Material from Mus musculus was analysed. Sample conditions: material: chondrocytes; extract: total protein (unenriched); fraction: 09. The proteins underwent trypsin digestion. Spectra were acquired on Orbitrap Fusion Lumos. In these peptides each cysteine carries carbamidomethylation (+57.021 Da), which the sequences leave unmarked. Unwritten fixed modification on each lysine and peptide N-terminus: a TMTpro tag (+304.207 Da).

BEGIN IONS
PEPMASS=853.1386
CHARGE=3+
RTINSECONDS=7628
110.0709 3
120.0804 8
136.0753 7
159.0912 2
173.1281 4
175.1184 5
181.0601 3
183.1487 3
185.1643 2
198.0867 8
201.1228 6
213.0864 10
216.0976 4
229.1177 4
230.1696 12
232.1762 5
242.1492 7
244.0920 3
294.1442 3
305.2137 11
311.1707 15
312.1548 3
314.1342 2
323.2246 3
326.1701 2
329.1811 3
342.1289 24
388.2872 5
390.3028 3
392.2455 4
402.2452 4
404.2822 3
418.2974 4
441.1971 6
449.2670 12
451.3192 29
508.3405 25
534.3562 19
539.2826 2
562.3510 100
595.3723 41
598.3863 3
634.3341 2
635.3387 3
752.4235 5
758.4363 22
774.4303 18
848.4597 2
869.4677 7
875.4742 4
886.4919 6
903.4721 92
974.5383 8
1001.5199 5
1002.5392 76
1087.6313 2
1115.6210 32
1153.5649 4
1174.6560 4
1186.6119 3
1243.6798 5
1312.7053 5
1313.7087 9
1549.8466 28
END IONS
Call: SGIPDEVLQSILDQYSGK
ID confidence: 99%
Precursor error: +0.3 ppm | Intensity explained: 81% | Backbone bonds with an ion: 14 of 17 | From protein: Zinc finger protein 281 (Znf281, Q99LI5) | Residues: 597-614 | Measured neutral mass: 2556.394 Da | Order not fixed by the main ion series: P4-D5, S10-L12
Interpreted peaks: y1 at 451.3192, y2 at 508.3405, y3 at 595.3723, y4 at 758.4363, y5 at 886.4919, y6 at 1001.5199, b1 at 392.2455, b2 at 449.2670, b3 at 562.3510, b5 at 774.4303, b6 at 903.4721, b7 at 1002.5392, b8 at 1115.6210, b9 at 1243.6798, y5-NH3 at 869.4677, b10-H2O at 1312.7053, a3 at 534.3562, a6 at 875.4742, a8 at 1087.6313, int SI-CO at 173.1281, int QS-H2O at 198.0867, int SI at 201.1228, int PD at 213.0864, int QS at 216.0976, int EV at 229.1177, int LQ at 242.1492, int DQ at 244.0920, int LQS-H2O at 311.1707, int IPD at 326.1701, int LQS at 329.1811, int PDE at 342.1289, int PDEV at 441.1971, immonium Y at 136.0753, cleaved tag at 305.2137